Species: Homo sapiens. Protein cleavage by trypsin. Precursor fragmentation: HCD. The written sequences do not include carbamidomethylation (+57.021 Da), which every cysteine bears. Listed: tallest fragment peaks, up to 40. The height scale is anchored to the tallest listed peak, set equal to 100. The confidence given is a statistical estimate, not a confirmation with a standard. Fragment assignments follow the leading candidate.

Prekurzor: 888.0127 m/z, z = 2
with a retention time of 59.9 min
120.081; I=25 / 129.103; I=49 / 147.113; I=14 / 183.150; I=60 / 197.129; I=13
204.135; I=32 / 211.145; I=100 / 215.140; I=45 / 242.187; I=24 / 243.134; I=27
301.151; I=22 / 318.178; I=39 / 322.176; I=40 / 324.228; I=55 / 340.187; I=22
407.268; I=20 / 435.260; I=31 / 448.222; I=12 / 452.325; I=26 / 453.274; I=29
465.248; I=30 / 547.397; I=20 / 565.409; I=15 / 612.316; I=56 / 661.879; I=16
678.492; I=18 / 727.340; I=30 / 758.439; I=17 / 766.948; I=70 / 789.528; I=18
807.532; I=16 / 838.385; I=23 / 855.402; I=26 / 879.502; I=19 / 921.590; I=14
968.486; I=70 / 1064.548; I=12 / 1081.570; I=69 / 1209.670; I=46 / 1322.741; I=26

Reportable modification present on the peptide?
None.

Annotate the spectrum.
147.113	y1
204.135	y2
318.178	y3
465.248	y4
612.316	y5
727.340	y6
855.402	y7
968.486	y8
1081.570	y9
1209.670	y10
211.145	b2
129.103	y1-H2O
301.151	y3-NH3
448.222	y4-NH3
1064.548	y9-NH3
183.150	a2
879.502	p-NH3 2+
242.187	KL internal
120.081	Imm-F

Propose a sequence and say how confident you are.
{"IPKVQKLLQDFFNGK": "90%"}

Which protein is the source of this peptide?
Heat shock 70 kDa protein 6 (HSPA6, P17066), residues 345 to 359.

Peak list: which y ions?
y1, y2, y3, y4, y5, y6, y7, y8, y9 and y10.

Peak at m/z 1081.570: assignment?
m/z 1081.570 is labelled y9, which refers to the last 9 residues (LLQDFFNGK), charge 1+.